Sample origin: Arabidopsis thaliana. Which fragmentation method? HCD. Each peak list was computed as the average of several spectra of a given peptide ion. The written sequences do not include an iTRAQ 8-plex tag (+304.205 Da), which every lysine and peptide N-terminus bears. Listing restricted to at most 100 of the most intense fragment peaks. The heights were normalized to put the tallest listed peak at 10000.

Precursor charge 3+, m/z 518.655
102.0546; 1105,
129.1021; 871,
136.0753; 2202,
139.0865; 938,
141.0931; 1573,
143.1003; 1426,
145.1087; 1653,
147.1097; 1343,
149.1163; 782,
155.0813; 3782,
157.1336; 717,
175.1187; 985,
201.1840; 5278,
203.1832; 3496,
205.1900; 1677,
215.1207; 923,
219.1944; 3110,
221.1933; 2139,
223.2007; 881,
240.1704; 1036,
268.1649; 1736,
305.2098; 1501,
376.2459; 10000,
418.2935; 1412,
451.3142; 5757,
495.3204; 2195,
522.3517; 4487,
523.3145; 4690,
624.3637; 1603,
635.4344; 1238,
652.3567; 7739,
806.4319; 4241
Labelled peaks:
451.3142: y1 +K
522.3517: y2 +A
635.4344: y3 +L
376.2459: b1 +A
523.3145: b2 +F
652.3567: b3 +E
806.4319: b5 +PG
495.3204: a2
624.3637: a3
155.0813: PG internal
268.1649: PGL internal
102.0546: imm(E)
305.2098: tag ion
Interpretation: AFEPGLLAK, probability 99%
Molecular formula: C59[13C]14H120N16[15N]2O18
Bond coverage: 7 of 8